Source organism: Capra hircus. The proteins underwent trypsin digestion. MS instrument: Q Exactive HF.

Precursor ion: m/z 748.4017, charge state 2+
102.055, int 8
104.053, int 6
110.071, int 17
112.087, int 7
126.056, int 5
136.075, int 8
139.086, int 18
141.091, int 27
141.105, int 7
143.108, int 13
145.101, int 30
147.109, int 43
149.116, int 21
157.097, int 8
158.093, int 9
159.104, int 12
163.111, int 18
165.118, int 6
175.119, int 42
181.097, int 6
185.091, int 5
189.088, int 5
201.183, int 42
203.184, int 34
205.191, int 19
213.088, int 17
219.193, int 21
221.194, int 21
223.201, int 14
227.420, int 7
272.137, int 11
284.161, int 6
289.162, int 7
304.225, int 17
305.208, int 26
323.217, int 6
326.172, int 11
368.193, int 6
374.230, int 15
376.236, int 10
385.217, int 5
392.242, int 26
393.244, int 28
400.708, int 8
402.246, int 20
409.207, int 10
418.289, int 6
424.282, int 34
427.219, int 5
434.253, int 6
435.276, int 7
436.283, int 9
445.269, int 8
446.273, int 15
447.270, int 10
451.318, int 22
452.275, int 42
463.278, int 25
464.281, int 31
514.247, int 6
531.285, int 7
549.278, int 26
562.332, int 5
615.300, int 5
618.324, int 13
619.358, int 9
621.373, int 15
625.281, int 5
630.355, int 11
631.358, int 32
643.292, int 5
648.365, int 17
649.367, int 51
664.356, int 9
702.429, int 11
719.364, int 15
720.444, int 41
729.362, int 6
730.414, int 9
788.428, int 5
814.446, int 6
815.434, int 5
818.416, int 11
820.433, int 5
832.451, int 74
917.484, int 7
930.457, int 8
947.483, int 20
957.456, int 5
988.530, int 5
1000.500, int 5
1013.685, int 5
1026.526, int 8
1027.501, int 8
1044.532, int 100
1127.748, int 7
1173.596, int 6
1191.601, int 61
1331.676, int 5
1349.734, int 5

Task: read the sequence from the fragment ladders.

Precursor: m/z 748.4017; charge: 2+; neutral mass: 1494.789 Da.

y ladder (C-terminus first), start = water + proton (19.018):
y1 175.119: +156.101 = R
y2 289.162: +114.043 = N
y3 402.246: +113.084 = L/I
y4 531.285: +129.039 = E
y5 618.324: +87.039 = S
y6 719.364: +101.040 = T
y7 832.451: +113.087 = L/I
y8 947.483: +115.032 = D
y9 1044.532: +97.049 = P
MH+ - last y ion: 451.26 = F with the terminal +304.21

b series, reading in from the N-terminus, initial value a proton (1.007):
b1 452.275: +451.268 = F with the terminal +304.21
b3 664.356: +212.081 = a gap that may be D + P (this step gives no order)

Matched peptide: [iTRAQ8plex]-FPDLTSELNR. Calculated mass: 1494.799 Da. The ladders do not distinguish L from I.

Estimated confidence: 99%
Annotated peaks: immonium E at 102.055, immonium R-NH3 at 112.087, y1-NH3 at 158.093, y1 at 175.119, y2-NH3 at 272.137, y2 at 289.162, internal PDL at 326.172, y3-NH3 at 385.217, y3 at 402.246, a1 at 424.282, internal PDLT at 427.219, b1 at 452.275, y9-NH3++ at 514.247, y4 at 531.285, y5 at 618.324, internal PDLTSE at 643.292, b3 at 664.356, y6 at 719.364, y7-H2O at 814.446, y7-NH3 at 815.434, y7 at 832.451, y8-NH3 at 930.457, y8 at 947.483, y9-H2O at 1026.526, y9-NH3 at 1027.501, y9 at 1044.532